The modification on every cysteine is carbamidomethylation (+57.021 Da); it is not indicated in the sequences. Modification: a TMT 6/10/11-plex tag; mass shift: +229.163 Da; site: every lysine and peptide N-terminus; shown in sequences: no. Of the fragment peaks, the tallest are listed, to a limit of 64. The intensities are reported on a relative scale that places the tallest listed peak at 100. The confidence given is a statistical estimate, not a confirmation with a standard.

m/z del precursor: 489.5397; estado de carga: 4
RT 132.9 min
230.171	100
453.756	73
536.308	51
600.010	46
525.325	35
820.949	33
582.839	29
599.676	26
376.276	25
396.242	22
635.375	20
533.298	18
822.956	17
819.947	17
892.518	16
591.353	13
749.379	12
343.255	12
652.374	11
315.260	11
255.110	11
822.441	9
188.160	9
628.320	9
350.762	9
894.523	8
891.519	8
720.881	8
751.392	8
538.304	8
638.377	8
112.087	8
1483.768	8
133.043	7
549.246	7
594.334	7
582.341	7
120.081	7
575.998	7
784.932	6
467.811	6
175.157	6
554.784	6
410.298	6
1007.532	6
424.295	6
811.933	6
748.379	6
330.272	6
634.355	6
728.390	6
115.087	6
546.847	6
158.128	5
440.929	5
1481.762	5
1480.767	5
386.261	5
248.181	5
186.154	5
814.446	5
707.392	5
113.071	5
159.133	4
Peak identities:
y1 376.276
y2 536.308
y3 635.375
y4(2+) 396.242
y5(2+) 453.756
y7(2+) 554.784
y8(2+) 628.320
y9(3+) 538.304
b1 343.255
b2(2+) 350.762
b3(2+) 424.295
b4(2+) 467.811
b5(2+) 525.325
b6(2+) 582.839
b7(3+) 440.929
b7-17(2+) 652.374
a1 315.260
internal KFSD 707.392
imm(R-17) 112.087
imm(F) 120.081
imm(C(cam)) 133.043
tag ion 230.171
Possible peptides:
1. IKFSDDRVCK (99%)
Mods: only the fixed ones
Molecular formula: C78[13C]12H150N19[15N]3O23S
Calculated mass: 1954.1279 Da
Precursor mass error: +0.9 ppm
Intensity explained: 53%
Bond coverage: 9 of 9
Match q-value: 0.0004
Organism: Mus musculus
Neutral mass: 1954.130 Da

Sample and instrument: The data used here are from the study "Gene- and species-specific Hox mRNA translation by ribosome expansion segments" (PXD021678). Taxonomy: Mus musculus. Proteins were subjected to digestion with trypsin. These are HCD spectra acquired on LTQ Orbitrap Elite.